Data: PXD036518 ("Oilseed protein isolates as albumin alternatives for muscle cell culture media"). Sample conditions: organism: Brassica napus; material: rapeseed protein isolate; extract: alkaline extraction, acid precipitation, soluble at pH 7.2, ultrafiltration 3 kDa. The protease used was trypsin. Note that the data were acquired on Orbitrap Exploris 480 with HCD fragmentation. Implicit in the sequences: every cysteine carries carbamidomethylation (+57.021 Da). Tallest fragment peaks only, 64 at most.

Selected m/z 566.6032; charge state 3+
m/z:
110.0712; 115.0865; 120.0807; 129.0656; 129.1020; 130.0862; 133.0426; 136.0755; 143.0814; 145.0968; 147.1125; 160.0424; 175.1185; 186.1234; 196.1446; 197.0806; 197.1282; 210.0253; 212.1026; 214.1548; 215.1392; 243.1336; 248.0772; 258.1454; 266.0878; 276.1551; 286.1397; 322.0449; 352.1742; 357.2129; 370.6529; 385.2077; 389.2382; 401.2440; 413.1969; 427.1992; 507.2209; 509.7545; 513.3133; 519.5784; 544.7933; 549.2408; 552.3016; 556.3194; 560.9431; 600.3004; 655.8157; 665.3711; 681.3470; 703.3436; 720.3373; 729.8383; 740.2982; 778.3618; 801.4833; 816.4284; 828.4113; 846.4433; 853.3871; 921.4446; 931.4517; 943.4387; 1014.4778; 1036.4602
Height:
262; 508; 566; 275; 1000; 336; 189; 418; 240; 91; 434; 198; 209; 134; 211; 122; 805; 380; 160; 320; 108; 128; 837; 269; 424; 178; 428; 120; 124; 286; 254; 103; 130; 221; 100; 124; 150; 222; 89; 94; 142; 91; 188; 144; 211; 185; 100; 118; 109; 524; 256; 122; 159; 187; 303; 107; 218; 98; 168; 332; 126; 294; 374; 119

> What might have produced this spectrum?
- AAPNFEHDLPVCEAK (0.95)

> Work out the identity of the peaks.
imm. H at 110.07 | a2 at 115.09 | imm. F at 120.08 | y1-18 at 129.10 | y1-17 at 130.09 | imm. C(cam) at 133.04 | b2 at 143.08 | y1 at 147.11 | y6^2 at 352.17 | y4 at 507.22 | y6 at 703.34 | y12^2 at 729.84 | internal PNFEHD at 740.30 | y13^2 at 778.36 | y7 at 816.43 | y8 at 931.45